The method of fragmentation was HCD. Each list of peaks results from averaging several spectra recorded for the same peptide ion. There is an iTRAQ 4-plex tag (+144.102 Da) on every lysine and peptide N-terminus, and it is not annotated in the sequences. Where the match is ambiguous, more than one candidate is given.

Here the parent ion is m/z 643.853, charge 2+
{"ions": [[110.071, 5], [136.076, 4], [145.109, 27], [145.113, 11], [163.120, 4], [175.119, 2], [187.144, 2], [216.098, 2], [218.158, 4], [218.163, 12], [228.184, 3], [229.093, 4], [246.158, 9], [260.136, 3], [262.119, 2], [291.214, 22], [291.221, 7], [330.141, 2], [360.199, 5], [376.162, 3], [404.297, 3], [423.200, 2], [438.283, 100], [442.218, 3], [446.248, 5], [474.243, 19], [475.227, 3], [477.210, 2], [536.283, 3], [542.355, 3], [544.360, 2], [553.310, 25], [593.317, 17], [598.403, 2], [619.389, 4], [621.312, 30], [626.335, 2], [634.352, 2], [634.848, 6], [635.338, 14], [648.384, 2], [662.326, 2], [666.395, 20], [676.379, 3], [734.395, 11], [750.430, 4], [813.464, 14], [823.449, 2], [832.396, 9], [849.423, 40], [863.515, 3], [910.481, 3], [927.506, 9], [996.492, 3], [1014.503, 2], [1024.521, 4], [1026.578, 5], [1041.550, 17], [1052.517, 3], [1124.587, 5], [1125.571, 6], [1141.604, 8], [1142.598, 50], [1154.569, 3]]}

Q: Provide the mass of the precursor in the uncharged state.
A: 1285.691 Da. Working: subtract the proton mass 1.00728 from the m/z, then multiply by 2.

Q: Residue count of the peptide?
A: 8 residues long.

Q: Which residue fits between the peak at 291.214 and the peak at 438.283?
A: Subtraction gives 147.069, which matches the residue mass of phenylalanine (F) (147.068).

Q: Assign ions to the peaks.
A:
* 291.214 = y1 +K
* 438.283 = y2 +F
* 553.310 = y3 +D
* 666.395 = y4 +I
* 813.464 = y5 +F
* 927.506 = y6 +N
* 1041.550 = y7 +N
* 246.158 = b1 +T
* 360.199 = b2 +N
* 474.243 = b3 +N
* 621.312 = b4 +F
* 734.395 = b5 +I
* 849.423 = b6 +D
* 996.492 = b7 +F
* 536.283 = y3-NH3
* 648.384 = y4-H2O
* 910.481 = y6-NH3
* 1024.521 = y7-NH3
* 832.396 = b6-NH3
* 218.163 = a1
* 446.248 = a3
* 593.317 = a4
* 634.848 = parent-H2O++
* 635.338 = parent-NH3++
* 229.093 = internal NN
* 262.119 = internal NF
* 376.162 = internal NNF
* 145.109 = whole tag

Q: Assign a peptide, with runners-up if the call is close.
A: TNNFIDFK (very strong)

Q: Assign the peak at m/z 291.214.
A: m/z 291.214 represents y1, namely the last residue (K), charge 1+.